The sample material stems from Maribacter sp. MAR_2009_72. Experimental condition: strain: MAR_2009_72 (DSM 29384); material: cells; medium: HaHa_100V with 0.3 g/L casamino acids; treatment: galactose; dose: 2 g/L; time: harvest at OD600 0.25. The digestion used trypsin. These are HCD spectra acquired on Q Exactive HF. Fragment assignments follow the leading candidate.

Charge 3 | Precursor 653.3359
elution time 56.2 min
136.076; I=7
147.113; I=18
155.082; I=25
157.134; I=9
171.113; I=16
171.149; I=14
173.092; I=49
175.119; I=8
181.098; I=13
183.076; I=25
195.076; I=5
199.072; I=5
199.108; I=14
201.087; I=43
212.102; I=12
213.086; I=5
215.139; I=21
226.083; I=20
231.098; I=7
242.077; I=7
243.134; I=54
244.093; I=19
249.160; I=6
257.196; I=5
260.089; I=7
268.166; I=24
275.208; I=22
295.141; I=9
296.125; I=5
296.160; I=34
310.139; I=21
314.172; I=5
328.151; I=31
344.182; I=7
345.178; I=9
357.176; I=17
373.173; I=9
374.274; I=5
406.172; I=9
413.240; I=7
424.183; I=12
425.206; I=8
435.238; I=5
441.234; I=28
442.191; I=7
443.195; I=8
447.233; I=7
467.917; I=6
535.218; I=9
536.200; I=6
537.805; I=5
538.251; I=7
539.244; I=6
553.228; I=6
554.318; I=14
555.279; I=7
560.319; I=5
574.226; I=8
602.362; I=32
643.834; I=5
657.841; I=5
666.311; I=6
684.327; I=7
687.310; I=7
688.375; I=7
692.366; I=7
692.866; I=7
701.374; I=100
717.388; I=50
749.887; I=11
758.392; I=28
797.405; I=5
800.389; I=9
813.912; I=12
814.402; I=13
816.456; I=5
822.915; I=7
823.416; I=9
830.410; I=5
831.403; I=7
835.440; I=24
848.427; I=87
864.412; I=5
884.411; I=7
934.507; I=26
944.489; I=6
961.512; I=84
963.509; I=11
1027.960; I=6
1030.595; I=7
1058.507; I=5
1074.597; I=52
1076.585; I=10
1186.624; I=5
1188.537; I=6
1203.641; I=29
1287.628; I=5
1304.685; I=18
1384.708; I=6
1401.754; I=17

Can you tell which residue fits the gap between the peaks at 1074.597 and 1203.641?
Here the gap is 129.044, a match for glutamate (E) with its residue mass of 129.043.

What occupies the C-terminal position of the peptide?
Residue: lysine (K).

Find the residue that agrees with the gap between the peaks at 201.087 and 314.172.
It works out to 113.085, which fits leucine or isoleucine (L/I) (residue mass 113.084).

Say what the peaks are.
{"y_1": 147.113, "y_2": 275.208, "y_3": 374.274, "y_5": 602.362, "y_6": 717.388, "y_7": 848.427, "y_8": 961.512, "y_9": 1074.597, "y_9(2+)": 537.805, "y_10": 1203.641, "y_11": 1304.685, "y_12(2+)": 701.374, "y_13(2+)": 758.392, "y_14(2+)": 822.915, "b_2": 201.087, "b_3": 314.172, "y_2-H2O": 257.196, "y_7-NH3": 831.403, "y_8-NH3": 944.489, "y_12-NH3": 1384.708, "y_12-H2O(2+)": 692.366, "y_12-NH3(2+)": 692.866, "y_13-NH3(2+)": 749.887, "y_14-H2O(2+)": 813.912, "y_14-NH3(2+)": 814.402, "b_2-H2O": 183.076, "b_3-H2O": 296.160, "b_4-H2O": 425.206, "b_5-H2O": 539.244, "a_2": 173.092, "int PT-CO": 171.113, "int PT-H2O": 181.098, "int PT": 199.108, "int NP": 212.102, "int TE-H2O": 213.086, "int LE-CO": 215.139, "int EN-H2O": 226.083, "int TE": 231.098, "int LE": 243.134, "int EN": 244.093, "int PTE-H2O": 310.139, "int PTE": 328.151, "int TEL": 344.182, "int LEN": 357.176, "int PTEL": 441.234, "int ENPT": 442.191, "int PTELL": 554.318, "y_14(2+) isotope": 823.416}

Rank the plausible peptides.
EALENPTELLMDNNVKK
Probability correct: 0.99
Other candidates: nothing close

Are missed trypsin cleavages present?
1, after K16.

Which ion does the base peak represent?
The ion observed at m/z 701.374 is y_12(2+). It represents the last 12 residues (PTELLMDNNVKK), charge 2+.

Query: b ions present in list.
b2 and b3.